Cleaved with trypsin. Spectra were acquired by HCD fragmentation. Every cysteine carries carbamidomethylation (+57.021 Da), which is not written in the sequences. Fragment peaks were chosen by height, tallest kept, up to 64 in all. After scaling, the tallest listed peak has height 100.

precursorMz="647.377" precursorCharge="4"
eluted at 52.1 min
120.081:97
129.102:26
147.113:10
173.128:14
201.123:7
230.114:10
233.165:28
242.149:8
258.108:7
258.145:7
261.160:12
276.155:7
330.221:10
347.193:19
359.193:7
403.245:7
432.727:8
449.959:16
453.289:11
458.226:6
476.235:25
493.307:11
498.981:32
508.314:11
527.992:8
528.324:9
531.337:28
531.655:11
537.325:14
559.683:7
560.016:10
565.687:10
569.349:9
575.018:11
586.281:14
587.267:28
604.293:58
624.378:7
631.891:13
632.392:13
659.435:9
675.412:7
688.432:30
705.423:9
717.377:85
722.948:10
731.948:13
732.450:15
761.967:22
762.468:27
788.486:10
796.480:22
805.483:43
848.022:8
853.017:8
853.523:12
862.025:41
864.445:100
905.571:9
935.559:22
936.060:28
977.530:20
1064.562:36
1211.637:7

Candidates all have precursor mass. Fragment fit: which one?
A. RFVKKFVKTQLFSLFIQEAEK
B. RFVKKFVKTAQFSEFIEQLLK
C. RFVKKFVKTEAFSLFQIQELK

Pick A, RFVKKFVKTQLFSLFIQEAEK.

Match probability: 99%
Interpreted peaks:
- 147.113: y1
- 276.155: y2
- 347.193: y3
- 476.235: y4
- 604.293: y5
- 717.377: y6
- 359.193: y6++
- 864.445: y7
- 432.727: y7++
- 977.530: y8
- 1064.562: y9
- 1211.637: y10
- 403.245: b3
- 531.337: b4
- 659.435: b5
- 330.221: b5++
- 905.571: b7
- 453.289: b7++
- 631.891: b10++
- 688.432: b11++
- 761.967: b12++
- 508.314: b12+++
- 805.483: b13++
- 537.325: b13+++
- 862.025: b14++
- 575.018: b14+++
- 935.559: b15++
- 129.102: y1-H2O
- 258.145: y2-H2O
- 458.226: y4-H2O
- 586.281: y5-H2O
- 587.267: y5-NH3
- 788.486: b6-H2O
- 796.480: b13-H2O++
- 853.017: b14-H2O++
- 173.128: internal SL-CO
- 201.123: internal SL
- 230.114: internal TQ
- 233.165: internal LF-CO
- 242.149: internal QL
- 258.108: internal QE
- 261.160: internal LF
- 120.081: imm. F
- 632.392: b10++ M+1
- 762.468: b12++ M+1
- 853.523: b14-H2O++ M+1
- 936.060: b15++ M+1